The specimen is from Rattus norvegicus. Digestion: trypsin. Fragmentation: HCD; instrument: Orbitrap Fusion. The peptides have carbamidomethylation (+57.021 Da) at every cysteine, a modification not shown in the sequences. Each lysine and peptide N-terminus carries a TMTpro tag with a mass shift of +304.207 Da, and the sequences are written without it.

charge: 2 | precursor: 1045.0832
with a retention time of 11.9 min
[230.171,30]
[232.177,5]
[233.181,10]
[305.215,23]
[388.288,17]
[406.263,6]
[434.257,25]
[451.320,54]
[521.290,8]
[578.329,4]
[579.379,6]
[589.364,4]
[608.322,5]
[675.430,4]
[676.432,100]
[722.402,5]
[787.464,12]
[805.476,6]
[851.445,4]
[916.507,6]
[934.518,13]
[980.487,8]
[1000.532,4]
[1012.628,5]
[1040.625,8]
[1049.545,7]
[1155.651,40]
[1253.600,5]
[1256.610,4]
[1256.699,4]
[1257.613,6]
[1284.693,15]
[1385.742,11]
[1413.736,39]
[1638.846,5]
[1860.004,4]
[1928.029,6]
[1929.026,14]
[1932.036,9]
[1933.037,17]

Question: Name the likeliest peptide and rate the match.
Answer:
  ESSKDEEPQK (0.99)

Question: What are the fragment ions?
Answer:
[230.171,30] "none"
[232.177,5] "none"
[233.181,10] "none"
[305.215,23] "intact tag"
[388.288,17] "none"
[406.263,6] "a1"
[434.257,25] "b1"
[451.320,54] "y1"
[521.290,8] "b2"
[578.329,4] "b5++"
[579.379,6] "y2"
[589.364,4] "none"
[608.322,5] "b3"
[675.430,4] "none"
[676.432,100] "y3"
[722.402,5] "internal-SSKD"
[787.464,12] "y4-H2O"
[805.476,6] "y4"
[851.445,4] "none"
[916.507,6] "y5-H2O"
[934.518,13] "y5"
[980.487,8] "none"
[1000.532,4] "none"
[1012.628,5] "a4"
[1040.625,8] "b4"
[1049.545,7] "y6"
[1155.651,40] "b5"
[1253.600,5] "none"
[1256.610,4] "none"
[1256.699,4] "a6"
[1257.613,6] "none"
[1284.693,15] "b6"
[1385.742,11] "a7"
[1413.736,39] "b7"
[1638.846,5] "b9"
[1860.004,4] "none"
[1928.029,6] "none"
[1929.026,14] "none"
[1932.036,9] "none"
[1933.037,17] "none"